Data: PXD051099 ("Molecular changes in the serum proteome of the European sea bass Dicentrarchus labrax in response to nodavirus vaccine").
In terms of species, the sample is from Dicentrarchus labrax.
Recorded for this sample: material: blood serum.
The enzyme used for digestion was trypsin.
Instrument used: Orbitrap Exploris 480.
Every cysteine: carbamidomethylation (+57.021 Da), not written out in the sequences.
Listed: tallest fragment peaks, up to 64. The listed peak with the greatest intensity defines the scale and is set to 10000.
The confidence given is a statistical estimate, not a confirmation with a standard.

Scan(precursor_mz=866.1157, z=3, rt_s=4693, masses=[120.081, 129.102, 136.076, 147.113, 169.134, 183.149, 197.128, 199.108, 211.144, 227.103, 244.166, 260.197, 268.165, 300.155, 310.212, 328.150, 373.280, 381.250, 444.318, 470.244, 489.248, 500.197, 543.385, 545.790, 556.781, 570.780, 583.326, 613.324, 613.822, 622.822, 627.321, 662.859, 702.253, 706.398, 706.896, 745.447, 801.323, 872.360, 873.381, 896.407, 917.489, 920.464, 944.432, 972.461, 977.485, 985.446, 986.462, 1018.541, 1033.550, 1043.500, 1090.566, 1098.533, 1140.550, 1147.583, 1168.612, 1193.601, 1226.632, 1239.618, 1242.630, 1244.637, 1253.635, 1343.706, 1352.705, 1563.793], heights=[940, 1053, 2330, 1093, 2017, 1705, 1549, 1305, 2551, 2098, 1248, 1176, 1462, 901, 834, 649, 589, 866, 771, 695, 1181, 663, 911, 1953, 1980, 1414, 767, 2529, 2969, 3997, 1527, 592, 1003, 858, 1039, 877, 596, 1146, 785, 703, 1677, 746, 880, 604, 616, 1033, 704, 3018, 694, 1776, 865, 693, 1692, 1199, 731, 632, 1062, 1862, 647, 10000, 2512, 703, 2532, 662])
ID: IPVAMAIAHEGYVPETGDSDVALLK (99%)
Theoretical neutral mass: 2595.3254 Da
Error: -0.1 ppm
Share of listed intensity explained: 68%
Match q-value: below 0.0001
Observed mass: 2595.325 Da
Residues the ladder does not order: I1-P2, M5-A6, I7-E10, G17-D18, S19-D20
Assignments: 129.102 y1-H2O; 136.076 immonium Y; 147.113 y1; 169.134 internal PV-CO; 183.149 a2; 197.128 internal PV; 199.108 internal PE-CO; 211.144 b2; 227.103 internal PE; 260.197 y2; 268.165 internal PVA; 310.212 b3; 328.150 internal PET; 373.280 y3; 381.250 b4; 444.318 y4; 470.244 internal PVAMA; 500.197 internal PETGD; 543.385 y5; 545.790 b11(2+); 583.326 b6; 613.822 y12-H2O(2+); 622.822 y12(2+); 627.321 b12(2+); 745.447 y7; 917.489 y9; 1018.541 y10; 1033.550 b10; 1090.566 b11; 1147.583 y11; 1193.601 y23(2+); 1226.632 y12-H2O; 1244.637 y12; 1253.635 b12; 1343.706 y13; 1352.705 b13; 1563.793 y15